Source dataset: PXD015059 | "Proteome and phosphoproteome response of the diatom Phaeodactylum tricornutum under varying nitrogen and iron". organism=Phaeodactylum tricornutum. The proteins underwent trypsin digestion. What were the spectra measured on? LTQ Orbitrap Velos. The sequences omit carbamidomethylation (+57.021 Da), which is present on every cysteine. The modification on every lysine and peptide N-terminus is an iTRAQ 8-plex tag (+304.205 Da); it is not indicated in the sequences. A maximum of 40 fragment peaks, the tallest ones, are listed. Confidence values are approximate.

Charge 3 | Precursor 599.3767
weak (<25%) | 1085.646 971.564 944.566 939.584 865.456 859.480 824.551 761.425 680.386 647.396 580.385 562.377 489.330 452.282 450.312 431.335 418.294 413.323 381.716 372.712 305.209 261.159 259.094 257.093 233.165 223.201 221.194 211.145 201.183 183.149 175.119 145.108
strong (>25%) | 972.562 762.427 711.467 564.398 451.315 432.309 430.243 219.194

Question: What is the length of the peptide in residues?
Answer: It contains 11 residues.

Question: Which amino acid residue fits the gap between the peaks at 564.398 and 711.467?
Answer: A gap of 147.069 fits phenylalanine (F), residue mass 147.068.

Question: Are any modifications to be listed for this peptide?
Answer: No modifications to list.

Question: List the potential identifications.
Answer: LAGTDPLLFLK
Probability: 0.99

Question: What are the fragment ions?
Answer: 451.315 (y1); 564.398 (y2); 711.467 (y3); 824.551 (y4); 418.294 (b1); 489.330 (b2); 647.396 (b4); 762.427 (b5); 859.480 (b6); 972.562 (b7); 1085.646 (b8); 944.566 (a7); 183.149 (int. PL-CO); 211.145 (int. PL); 233.165 (int. LF-CO); 261.159 (int. LF); 305.209 (intact tag)

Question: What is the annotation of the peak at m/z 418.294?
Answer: Peak at m/z 418.294, assigned b1: the first residue (L), charge 1+.

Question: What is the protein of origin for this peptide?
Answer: Exportin-T (PHATRDRAFT_48534, B7G7L1), residues 159 to 169.

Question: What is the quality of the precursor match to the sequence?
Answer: Expected m/z 599.3762; deviation +0.8 ppm.